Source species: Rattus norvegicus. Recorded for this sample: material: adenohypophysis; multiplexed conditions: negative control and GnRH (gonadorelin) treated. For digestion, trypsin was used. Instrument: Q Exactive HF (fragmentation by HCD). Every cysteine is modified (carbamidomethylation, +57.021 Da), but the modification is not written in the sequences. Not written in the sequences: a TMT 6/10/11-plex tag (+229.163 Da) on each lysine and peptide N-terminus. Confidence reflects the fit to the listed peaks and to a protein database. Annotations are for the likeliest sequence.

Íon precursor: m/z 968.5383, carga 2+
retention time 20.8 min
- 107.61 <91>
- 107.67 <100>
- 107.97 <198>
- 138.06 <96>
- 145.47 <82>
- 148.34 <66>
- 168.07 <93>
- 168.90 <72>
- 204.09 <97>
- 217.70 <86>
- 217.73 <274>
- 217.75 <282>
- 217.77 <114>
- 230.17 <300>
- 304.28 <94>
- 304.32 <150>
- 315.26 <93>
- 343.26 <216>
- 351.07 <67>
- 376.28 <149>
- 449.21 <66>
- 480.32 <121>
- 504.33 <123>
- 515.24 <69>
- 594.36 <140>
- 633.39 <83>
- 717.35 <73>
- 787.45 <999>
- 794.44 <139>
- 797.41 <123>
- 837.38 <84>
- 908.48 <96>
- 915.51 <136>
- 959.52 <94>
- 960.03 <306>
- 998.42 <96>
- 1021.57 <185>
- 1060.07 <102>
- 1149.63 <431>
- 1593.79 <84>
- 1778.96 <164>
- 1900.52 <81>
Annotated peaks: y1+ at 376.28, y2+ at 504.33, y3+ at 633.39, y5+ at 787.45, y6+ at 915.51, y12++ at 797.41, b1+ at 343.26, b2+ at 480.32, b3+ at 594.36, b5+ at 794.44, b6+ at 908.48, b7+ at 1021.57, b8+ at 1149.63, a1+ at 315.26, parent-H2O++ at 959.52, parent-NH3++ at 960.03, intact tag at 230.17
Best match: IHNAENIQPGEQK (confident)
Calculated monoisotopic mass: 1935.0580 Da
Bond coverage: 10 of 12
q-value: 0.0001
Residues the ladder does not order: A4-E5, P9-G10